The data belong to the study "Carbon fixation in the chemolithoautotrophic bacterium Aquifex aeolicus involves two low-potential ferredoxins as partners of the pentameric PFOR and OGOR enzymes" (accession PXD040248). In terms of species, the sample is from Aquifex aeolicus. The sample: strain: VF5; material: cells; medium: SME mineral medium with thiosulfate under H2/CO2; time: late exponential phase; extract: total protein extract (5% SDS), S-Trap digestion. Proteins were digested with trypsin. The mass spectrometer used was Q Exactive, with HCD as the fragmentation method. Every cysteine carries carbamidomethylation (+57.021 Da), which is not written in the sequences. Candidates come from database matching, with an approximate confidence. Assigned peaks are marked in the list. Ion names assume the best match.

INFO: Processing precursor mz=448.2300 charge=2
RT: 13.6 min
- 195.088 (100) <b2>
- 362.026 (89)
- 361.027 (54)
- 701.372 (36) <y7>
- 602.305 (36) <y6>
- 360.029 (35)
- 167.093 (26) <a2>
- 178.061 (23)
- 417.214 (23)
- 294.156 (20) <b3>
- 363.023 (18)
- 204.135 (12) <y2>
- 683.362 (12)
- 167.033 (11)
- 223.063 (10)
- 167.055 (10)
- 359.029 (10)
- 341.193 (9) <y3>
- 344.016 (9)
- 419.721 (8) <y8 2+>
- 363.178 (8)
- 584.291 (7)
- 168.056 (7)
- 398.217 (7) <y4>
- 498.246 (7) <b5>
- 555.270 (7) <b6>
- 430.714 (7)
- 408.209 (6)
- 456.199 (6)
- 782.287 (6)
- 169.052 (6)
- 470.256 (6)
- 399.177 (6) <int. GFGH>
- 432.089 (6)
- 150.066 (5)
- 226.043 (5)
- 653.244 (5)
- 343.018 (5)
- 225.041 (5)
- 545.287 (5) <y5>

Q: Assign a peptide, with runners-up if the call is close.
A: GHVGFGHGK [secure, 99%]